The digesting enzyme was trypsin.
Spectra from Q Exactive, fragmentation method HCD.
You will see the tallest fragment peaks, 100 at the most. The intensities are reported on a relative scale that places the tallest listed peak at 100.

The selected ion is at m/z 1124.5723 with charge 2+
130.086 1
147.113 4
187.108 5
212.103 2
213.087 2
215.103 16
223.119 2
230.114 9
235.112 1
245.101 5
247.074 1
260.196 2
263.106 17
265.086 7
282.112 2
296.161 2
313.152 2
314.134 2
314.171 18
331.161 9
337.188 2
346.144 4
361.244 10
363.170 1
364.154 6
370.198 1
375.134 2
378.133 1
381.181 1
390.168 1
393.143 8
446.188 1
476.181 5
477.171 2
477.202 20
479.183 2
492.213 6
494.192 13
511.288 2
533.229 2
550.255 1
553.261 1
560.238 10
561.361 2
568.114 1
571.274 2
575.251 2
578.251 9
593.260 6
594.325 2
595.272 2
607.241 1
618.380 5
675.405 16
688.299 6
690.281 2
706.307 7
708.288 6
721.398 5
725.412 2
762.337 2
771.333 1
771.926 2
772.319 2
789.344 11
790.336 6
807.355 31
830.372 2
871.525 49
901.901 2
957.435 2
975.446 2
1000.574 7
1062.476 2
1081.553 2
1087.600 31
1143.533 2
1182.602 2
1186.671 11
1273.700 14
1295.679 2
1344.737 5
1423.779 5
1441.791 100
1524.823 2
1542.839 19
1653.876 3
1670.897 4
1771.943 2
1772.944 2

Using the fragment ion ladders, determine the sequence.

Precursor m/z = 1124.5723, charge = 2+, neutral mass = 2247.130 Da.

Reading the y ions from the C-terminus, with water plus a proton (19.018) as the start:
y1 147.113: +128.095 = K
y2 260.196: +113.083 = L/I
y3 361.244: +101.048 = T
y5 561.361: +200.117 = a gap, perhaps L/I + S, or T + V
y6 618.380: +57.019 = G
y7 675.405: +57.025 = G
y9 871.525: +196.120 = a gap, perhaps P + V
y10 1000.574: +129.049 = E
y11 1087.600: +87.026 = S
y12 1186.671: +99.071 = V
y13 1273.700: +87.029 = S
y14 1344.737: +71.037 = A
y15 1441.791: +97.054 = P
y16 1542.839: +101.048 = T
y17 1670.897: +128.058 = Q
y18 1771.943: +101.046 = T
Subtracting the last y ion from MH+: 476.19 = an unread stretch

b ions in order from the N-terminus, measured from a proton (1.007):
b2 215.103: +214.096 = a gap, perhaps D + V
b3 314.171: +99.068 = V
b4 477.202: +163.031 = M(+31.99)
b5 578.251: +101.049 = T
b6 706.307: +128.056 = Q
b7 807.355: +101.048 = T
b9 975.446: +168.091 = a gap, perhaps A + P
b10 1062.476: +87.030 = S

From these steps alone: [214.096 Da]VM(diox)TQTPASVSE[196.120 Da]GG[200.117 Da]TLK. Read L as L or I.

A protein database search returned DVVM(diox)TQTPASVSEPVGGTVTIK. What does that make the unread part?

214.096: DV, 214.095 by calculation
196.120: PV, 196.121 by calculation
200.117: TV, 200.116 by calculation
Peptide mass: 2247.130 Da (calculated).

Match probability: 0.90
Ions assigned: 130.09 [y1-NH3] | 147.11 [y1] | 187.11 [a2] | 212.10 [internal-TQ-H2O] | 215.10 [b2] | 230.11 [internal-TQ] | 235.11 [internal-VM(diox)-CO] | 247.07 [internal-M(diox)T-H2O] | 260.20 [y2] | 263.11 [internal-VM(diox)] | 265.09 [internal-M(diox)T] | 296.16 [b3-H2O] | 313.15 [internal-TQT-H2O] | 314.13 [internal-SEP] | 314.17 [b3] | 331.16 [internal-TQT] | 346.14 [internal-VM(diox)T-H2O] | 361.24 [y3] | 364.15 [internal-VM(diox)T] | 375.13 [internal-M(diox)TQ-H2O] | 393.14 [internal-M(diox)TQ] | 477.20 [b4] | 492.21 [internal-VM(diox)TQ] | 494.19 [internal-M(diox)TQT] | 511.29 [internal-PVGGTV] | 550.26 [a5] | 560.24 [b5-H2O] | 561.36 [y5] | 571.27 [internal-PASVSE] | 578.25 [b5] | 618.38 [y6] | 675.41 [y7] | 688.30 [b6-H2O] | 706.31 [b6] | 721.40 [y15++] | 771.93 [y16++] | 789.34 [b7-H2O] | 790.34 [b7-NH3] | 807.36 [b7] | 871.53 [y9] | 957.44 [b9-H2O] | 975.45 [b9] | 1000.57 [y10] | 1062.48 [b10] | 1087.60 [y11] | 1143.53 [b11-H2O] | 1186.67 [y12] | 1273.70 [y13] | 1344.74 [y14] | 1423.78 [y15-H2O] | 1441.79 [y15] | 1524.82 [y16-H2O] | 1542.84 [y16] | 1653.88 [y17-NH3] | 1670.90 [y17] | 1771.94 [y18] | 1772.94 [y18 isotope]